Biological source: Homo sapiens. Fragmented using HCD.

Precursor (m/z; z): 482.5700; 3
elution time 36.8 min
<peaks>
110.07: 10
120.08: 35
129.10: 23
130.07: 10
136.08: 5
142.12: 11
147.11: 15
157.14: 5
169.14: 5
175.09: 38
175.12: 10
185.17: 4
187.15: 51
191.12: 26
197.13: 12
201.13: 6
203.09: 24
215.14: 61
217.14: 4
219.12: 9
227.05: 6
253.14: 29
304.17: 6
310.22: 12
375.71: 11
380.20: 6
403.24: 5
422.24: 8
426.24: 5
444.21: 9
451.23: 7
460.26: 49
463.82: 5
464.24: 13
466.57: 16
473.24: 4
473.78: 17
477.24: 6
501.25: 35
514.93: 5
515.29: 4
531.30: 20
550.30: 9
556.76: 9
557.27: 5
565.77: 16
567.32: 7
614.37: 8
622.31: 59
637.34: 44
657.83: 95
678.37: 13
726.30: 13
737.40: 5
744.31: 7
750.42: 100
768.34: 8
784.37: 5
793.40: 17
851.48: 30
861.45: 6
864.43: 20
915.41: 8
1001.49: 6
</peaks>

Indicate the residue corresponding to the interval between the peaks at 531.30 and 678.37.
Delta = 147.07; match: phenylalanine (F) (residue mass 147.07).

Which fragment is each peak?
657.83: y12++, 622.31: y11++, 460.26: y4, 175.09: a2, 501.25: y9++, 120.08: F immonium, 191.12: FA-CO internal, 203.09: b2, 531.30: y5, 864.43: y8, 793.40: y7, 565.77: y10++, 678.37: y6, 175.12: y1, 110.07: H immonium, 219.12: FA internal, 556.76: y10-H2O++, 768.34: b7, 915.41: b8, 451.23: AIEH internal, 304.17: y2, 380.20: IEH internal, 1001.49: y9, 403.24: y3

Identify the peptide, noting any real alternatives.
{"MAIEHADFAGVER": 0.99}

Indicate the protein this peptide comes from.
T-complex protein 1 subunit beta (CCT2, P78371), residues 310 to 322.

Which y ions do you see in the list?
y1, y2, y3, y4, y5, y6, y7, y8, y9, y10, y11 and y12.

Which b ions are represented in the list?
b2, b7 and b8.